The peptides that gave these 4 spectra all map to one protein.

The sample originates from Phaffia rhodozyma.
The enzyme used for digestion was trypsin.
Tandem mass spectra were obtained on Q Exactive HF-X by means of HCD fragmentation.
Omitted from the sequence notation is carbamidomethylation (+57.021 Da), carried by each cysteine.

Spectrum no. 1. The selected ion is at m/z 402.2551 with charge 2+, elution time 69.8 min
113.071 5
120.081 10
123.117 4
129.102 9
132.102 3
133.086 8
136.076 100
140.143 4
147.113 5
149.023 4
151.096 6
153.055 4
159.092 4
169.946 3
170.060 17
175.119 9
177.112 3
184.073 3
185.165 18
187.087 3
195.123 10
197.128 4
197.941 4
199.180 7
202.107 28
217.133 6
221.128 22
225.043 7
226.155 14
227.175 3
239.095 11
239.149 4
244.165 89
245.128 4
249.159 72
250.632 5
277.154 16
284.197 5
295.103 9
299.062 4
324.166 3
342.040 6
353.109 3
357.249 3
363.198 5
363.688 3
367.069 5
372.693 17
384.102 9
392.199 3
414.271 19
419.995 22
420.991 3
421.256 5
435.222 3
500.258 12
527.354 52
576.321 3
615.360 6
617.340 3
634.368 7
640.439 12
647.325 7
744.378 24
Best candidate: YLIGLPK (confident)
Fragment ions: 136.076 [imm. Y], 244.165 [y2], 249.159 [a2], 527.354 [y5], 414.271 [y4], 277.154 [b2], 226.155 [y2-H2O], 640.439 [y6], 129.102 [y1-H2O], 199.180 [internal-LI-CO], 147.113 [y1], 284.197 [internal-LIG], 227.175 [internal-LI], 357.249 [y3]
Looks chimeric with: VITFPFHTSR, charge 3, m/z 402.22; its peaks: 175.119 [y1], 363.198 [y3], 500.258 [y4], 647.325 [y5], 744.378 [y6]

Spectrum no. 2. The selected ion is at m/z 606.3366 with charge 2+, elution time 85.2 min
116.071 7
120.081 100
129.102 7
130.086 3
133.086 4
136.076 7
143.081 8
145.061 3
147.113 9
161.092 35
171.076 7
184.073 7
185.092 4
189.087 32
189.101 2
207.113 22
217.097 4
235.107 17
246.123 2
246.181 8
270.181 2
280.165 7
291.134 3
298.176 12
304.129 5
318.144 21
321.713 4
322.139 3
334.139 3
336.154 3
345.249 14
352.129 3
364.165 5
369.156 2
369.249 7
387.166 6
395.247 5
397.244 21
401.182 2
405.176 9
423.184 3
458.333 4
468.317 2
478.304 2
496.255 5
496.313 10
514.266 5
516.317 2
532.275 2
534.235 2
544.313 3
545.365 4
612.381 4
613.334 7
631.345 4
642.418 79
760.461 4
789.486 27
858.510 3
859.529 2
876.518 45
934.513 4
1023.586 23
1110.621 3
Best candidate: TSFSFPSIVVK (confident)
Fragment ions: 120.081 [imm. F], 642.418 [y6], 876.518 [y8], 161.092 [a2], 189.087 [b2], 789.486 [y7], 1023.586 [y9], 207.113 [internal-SF-CO], 318.144 [b3-H2O], 397.244 [internal-PSIV], 235.107 [internal-SF], 345.249 [y3], 298.176 [internal-PSI], 496.313 [internal-PSIVV], 405.176 [b4-H2O], 147.113 [y1], 246.181 [y2], 171.076 [b2-H2O], 280.165 [internal-PSI-H2O], 129.102 [y1-H2O], 304.129 [internal-SFS-H2O], 395.247 [y7^2], 217.097 [internal-SF-H2O], 545.365 [y5], 321.713 [y6^2], 458.333 [y4], 185.092 [internal-PS], 336.154 [b3], 322.139 [internal-SFS], 1110.621 [y10], 858.510 [y8-H2O], 423.184 [b4], 130.086 [y1-NH3]

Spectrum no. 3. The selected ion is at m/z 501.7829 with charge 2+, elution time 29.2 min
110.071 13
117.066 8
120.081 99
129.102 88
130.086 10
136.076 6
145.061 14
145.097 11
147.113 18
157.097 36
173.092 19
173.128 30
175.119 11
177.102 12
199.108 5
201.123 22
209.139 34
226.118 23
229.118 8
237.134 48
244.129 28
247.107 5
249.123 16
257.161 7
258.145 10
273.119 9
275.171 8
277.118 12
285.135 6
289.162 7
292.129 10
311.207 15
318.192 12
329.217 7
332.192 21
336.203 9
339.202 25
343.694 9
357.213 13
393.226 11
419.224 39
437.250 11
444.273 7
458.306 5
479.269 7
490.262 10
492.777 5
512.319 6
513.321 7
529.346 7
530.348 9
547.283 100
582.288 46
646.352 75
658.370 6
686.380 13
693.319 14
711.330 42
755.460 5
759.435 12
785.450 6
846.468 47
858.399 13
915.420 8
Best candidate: GVSLVGASGQK (confident)
Fragment ions: 547.283 [y6], 129.102 [a2], 646.352 [y7], 846.468 [y9], 419.224 [y4], 157.097 [b2], 173.128 [internal-SL-CO], 244.129 [b3], 339.202 [b4-H2O], 226.118 [b3-H2O], 201.123 [internal-SL], 332.192 [y3], 147.113 [y1], 145.061 [internal-SG], 357.213 [b4], 759.435 [y8], 258.145 [y2-NH3], 490.262 [y5], 130.086 [y1-NH3], 273.119 [internal-SGQ], 117.066 [internal-SG-CO], 275.171 [y2], 257.161 [y2-H2O], 329.217 [a4], 492.777 [parent-H2O^2]

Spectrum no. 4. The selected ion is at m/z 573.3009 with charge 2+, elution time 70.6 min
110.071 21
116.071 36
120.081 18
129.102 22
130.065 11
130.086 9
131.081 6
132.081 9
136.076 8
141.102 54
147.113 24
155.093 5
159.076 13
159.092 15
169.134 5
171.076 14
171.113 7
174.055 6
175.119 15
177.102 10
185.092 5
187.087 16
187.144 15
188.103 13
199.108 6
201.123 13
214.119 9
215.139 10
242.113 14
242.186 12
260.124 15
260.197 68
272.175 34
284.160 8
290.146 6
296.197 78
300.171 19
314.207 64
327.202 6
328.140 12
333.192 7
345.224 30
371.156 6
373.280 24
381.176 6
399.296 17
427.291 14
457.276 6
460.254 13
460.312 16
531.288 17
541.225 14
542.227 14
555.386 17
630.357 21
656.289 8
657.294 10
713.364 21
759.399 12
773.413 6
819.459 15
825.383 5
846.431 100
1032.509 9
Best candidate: LWSEVADGIR (confident)
Fragment ions: 846.431 [y8], 272.175 [a2], 345.224 [y3], 630.357 [y6], 300.171 [b2], 531.288 [y5], 159.092 [imm. W], 175.119 [y1], 460.254 [y4], 759.399 [y7], 1032.509 [y9]

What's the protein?
Oxysterol-binding protein (A0A0F7SVL9).

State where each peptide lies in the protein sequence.
GVSLVGASGQK (157-167), TSFSFPSIVVK (168-178), YLIGLPK (197-203), LWSEVADGIR (307-316).

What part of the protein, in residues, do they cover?
39 of 393 amino acid residues (10%).